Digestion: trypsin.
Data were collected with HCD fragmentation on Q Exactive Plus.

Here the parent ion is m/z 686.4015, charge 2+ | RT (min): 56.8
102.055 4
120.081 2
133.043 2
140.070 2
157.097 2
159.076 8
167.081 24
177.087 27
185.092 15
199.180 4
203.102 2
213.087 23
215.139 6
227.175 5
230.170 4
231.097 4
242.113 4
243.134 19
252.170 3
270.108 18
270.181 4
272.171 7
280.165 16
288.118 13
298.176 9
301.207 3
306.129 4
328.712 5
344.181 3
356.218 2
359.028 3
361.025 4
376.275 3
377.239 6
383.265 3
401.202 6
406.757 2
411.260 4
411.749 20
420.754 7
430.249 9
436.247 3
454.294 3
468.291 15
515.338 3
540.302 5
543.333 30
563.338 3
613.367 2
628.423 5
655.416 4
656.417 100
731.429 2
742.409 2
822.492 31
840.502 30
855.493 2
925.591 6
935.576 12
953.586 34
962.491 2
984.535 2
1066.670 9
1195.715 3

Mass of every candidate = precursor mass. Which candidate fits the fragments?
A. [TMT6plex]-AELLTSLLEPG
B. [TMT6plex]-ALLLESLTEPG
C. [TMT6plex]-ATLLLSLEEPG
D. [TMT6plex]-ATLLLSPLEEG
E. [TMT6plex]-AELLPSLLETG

Candidate E, [TMT6plex]-AELLPSLLETG. Ion types: b and y; matched: 4 for A, 1 for B, 3 for C, 4 for D and 10 for E.

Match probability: 99%
Annotation:
177.087	y2 +TG
306.129	y3 +E
301.207	b1 +[TMT6plex]-A
430.249	b2 +E
543.333	b3 +L
656.417	b4 +L
840.502	b6 +PS
953.586	b7 +L
1066.670	b8 +L
1195.715	b9 +E
159.076	y2-H2O
288.118	y3-H2O
401.202	y4-H2O
822.492	b6-H2O
935.576	b7-H2O
515.338	a3
628.423	a4
925.591	a7
157.097	int PS-CO
167.081	int PS-H2O
185.092	int PS
199.180	int LL-CO
203.102	int ET-CO
213.087	int ET-H2O
215.139	int EL-CO
227.175	int LL
231.097	int ET
243.134	int EL
280.165	int LPS-H2O
298.176	int LPS
344.181	int LET
356.218	int ELL
411.260	int LLPS
540.302	int PSLLE
102.055	imm. E
230.170	tag ion
Likely also present: [TMT6plex]-FVSPAC[Carbamidomethyl]ALEIEVLEPR (3+), giving y2 272.171, b3 563.338, y5 613.367, b5 731.429, y6 742.409, y7 855.493, b7 962.491, y8 984.535